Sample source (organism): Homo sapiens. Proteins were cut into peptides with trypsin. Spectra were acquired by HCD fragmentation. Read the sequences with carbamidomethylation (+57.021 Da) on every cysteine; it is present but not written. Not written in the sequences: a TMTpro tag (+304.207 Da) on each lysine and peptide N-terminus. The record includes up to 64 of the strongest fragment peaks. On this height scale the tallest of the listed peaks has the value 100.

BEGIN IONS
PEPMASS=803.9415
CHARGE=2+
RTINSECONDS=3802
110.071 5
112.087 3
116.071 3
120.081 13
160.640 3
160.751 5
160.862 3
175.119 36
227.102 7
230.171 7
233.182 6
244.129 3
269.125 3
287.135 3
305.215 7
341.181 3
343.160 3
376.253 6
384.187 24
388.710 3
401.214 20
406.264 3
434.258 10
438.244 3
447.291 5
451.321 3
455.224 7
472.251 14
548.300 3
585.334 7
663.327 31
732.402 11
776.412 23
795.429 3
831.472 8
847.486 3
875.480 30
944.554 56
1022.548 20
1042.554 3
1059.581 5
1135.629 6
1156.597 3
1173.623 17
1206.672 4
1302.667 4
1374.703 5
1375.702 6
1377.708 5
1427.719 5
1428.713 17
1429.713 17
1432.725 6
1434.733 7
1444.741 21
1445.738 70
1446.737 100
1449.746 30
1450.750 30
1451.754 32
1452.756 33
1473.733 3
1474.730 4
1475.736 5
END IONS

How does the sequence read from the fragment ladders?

From precursor m/z 803.9415 and charge 2+, the neutral mass comes to 1605.868 Da.

The y ladder begins at 19.018 (water plus a proton) and is read from the C-terminus:
y1 175.119: +156.101 = R
y3 401.214: +226.095 = a gap that could be E + P
y4 472.251: +71.037 = A
y5 585.334: +113.083 = L/I
y6 732.402: +147.068 = F
y7 831.472: +99.070 = V
y8 944.554: +113.082 = L/I
y9 1059.581: +115.027 = D
y10 1173.623: +114.042 = N
How far from the last y ion to MH+? 433.25 = E with the terminal +304.21

Starting from a proton (1.007), the b series reads from the N-terminus:
b1 434.258: +433.251 = E with the terminal +304.21
b2 548.300: +114.042 = N
b3 663.327: +115.027 = D
b4 776.412: +113.085 = L/I
b5 875.480: +99.068 = V
b6 1022.548: +147.068 = F
b7 1135.629: +113.081 = L/I
b8 1206.672: +71.043 = A
What remains between the final b ion and the whole peptide (MH+, less water)? 382.19 = residues left unassigned

Partial sequence: ENDLVFLA{226.095}R. Mass does not tell L from I, so L stands for either.

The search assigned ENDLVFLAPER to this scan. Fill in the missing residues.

PE accounts for the 226.095 gap (calc. 226.095).
Calculated mass 1605.869 Da; observed 1605.868 Da.

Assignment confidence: very strong
What each peak is: y1 at 175.119, y3 at 401.214, y4 at 472.251, y5 at 585.334, y6 at 732.402, y7 at 831.472, y8 at 944.554, y9 at 1059.581, y10 at 1173.623, b1 at 434.258, b2 at 548.300, b3 at 663.327, b4 at 776.412, b5 at 875.480, b6 at 1022.548, b7 at 1135.629, b8 at 1206.672, y2-NH3 at 287.135, y3-NH3 at 384.187, y4-NH3 at 455.224, y9-NH3 at 1042.554, y10-NH3 at 1156.597, a1 at 406.264, a5 at 847.486, p-NH3 2+ at 795.429, internal PE at 227.102, internal NDL at 343.160, imm. R-NH3 at 112.087, imm. F at 120.081, intact tag at 305.215